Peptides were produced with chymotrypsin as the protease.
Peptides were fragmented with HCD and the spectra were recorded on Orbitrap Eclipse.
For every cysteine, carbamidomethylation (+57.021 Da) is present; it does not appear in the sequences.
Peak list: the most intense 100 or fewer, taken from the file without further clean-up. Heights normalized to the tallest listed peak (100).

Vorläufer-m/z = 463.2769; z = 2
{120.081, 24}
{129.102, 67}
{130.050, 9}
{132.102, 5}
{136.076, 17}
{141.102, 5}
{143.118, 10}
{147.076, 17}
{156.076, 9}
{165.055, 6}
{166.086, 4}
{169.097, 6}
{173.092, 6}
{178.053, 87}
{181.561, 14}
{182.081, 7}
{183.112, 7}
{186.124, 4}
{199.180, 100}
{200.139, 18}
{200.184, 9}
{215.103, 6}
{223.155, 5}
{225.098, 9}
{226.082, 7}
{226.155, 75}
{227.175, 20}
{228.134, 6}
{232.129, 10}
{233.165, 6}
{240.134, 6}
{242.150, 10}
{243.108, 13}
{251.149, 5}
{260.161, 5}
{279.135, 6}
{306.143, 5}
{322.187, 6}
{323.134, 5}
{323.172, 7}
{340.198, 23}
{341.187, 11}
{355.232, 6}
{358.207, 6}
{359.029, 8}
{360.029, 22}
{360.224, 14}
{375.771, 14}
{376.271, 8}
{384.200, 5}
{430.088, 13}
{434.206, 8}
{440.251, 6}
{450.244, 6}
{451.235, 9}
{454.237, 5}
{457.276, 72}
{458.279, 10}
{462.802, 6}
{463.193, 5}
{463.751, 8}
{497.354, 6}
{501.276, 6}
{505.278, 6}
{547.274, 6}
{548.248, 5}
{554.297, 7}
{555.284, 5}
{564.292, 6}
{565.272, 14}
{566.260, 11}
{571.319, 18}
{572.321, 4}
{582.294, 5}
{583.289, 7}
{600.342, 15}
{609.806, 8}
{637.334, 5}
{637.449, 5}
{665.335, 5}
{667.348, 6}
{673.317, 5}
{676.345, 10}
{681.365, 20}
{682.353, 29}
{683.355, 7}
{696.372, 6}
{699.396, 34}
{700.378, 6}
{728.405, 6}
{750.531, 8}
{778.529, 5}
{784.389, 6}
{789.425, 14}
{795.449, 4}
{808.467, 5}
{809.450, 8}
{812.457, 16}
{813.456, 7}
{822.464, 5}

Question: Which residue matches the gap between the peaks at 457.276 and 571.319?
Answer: The residue mass of asparagine (N) is 114.043, which matches the gap of 114.043.

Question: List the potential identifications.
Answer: LLQNPKNV, probability 0.99

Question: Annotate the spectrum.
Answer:
232.129  y2
360.224  y3
457.276  y4
571.319  y5
812.457  y7
227.175  b2
355.232  b3
808.467  b7
215.103  y2-NH3
440.251  y4-NH3
554.297  y5-NH3
682.353  y6-NH3
199.180  a2
340.198  NPK internal
454.237  NPKN internal
200.184  a2 isotope
458.279  y4 isotope
572.321  y5 isotope
683.355  y6-NH3 isotope
813.456  y7 isotope

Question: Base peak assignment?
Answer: The ion a2 accounts for m/z 199.180: the first 2 residues (LL), charge 1+, minus CO.